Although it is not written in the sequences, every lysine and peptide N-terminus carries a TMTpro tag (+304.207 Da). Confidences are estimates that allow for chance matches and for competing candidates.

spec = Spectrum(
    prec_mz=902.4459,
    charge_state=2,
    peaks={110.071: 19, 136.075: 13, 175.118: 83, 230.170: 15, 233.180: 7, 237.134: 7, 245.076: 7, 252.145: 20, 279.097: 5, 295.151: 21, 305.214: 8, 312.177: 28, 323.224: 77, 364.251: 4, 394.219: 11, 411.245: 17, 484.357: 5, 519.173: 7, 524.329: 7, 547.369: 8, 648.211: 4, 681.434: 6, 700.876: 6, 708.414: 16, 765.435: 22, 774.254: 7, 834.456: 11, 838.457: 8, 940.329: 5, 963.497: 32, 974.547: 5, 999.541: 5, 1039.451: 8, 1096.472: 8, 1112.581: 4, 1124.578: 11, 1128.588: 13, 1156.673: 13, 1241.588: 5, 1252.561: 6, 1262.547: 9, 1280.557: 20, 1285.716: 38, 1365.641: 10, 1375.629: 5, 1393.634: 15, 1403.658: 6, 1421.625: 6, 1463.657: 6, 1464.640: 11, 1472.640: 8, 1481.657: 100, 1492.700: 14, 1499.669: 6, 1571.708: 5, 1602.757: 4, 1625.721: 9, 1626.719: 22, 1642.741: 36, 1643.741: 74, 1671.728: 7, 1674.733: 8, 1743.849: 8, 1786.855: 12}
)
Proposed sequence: Q[Ammonia-loss]EYDESGPSIVHR
Confidence: 70%
Other contenders: something unlisted (30%)
Neutral mass: 1802.877 Da
Fragment matches: 175.118: y1, 312.177: y2, 411.245: y3, 524.329: y4, 708.414: y6, 765.435: y7, 1039.451: b6, 1096.472: b7, 1280.557: b9, 1393.634: b10, 1492.700: b11, 295.151: y2-NH3, 394.219: y3-NH3, 834.456: y8-H2O, 963.497: y9-H2O, 1241.588: y11-H2O, 1262.547: b9-H2O, 1375.629: b10-H2O, 1252.561: a9, 1365.641: a10, 110.071: immonium H, 136.075: immonium Y, 305.214: cleaved tag

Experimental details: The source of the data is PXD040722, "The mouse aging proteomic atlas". Taxonomy: Mus musculus. Conditions of this sample: strain: C57BL/6J; genotype: wild type; mixed in run: ages 6, 15, 24 and 30 months. The digesting enzyme was trypsin. Instrument used: Orbitrap Fusion Lumos.